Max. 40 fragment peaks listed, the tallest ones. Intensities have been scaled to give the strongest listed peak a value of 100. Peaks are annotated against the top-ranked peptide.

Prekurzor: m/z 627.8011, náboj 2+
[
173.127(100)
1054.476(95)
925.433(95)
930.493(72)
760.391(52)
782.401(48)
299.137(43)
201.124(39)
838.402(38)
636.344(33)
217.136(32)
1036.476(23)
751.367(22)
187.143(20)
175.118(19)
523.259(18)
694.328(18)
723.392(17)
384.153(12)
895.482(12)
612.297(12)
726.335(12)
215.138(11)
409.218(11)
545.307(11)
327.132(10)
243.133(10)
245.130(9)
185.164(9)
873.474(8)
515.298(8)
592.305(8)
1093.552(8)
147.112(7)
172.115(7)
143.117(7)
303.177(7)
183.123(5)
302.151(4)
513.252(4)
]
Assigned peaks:
y1 +R 175.118
y3 +FS 409.218
y4 +N 523.259
y5 +L 636.344
y6 +D 751.367
y7 +S 838.402
y8 +S 925.433
y9 +E 1054.476
b2 +SL 201.124
a2 173.127
internal LE-CO 215.138
internal LE 243.133
Proposed sequence: SLESSDLNFSR
ID confidence: firm
Mods: none | Precursor mass error: -0.9 ppm | Explained intensity: 50% | Backbone bonds with an ion: 8 of 10 | Observed mass: 1253.588 Da | Residues the ladder does not order: S1-L2, F9-S10

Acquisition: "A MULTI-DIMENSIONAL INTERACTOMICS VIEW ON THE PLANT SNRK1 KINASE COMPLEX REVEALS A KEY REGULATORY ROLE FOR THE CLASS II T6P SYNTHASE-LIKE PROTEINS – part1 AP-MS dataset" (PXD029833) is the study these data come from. The biological source of the sample is Arabidopsis thaliana. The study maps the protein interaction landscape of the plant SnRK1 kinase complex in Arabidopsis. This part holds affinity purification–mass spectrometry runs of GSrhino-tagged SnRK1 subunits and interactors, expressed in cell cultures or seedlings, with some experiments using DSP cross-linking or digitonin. Peptides were generated by digestion with trypsin.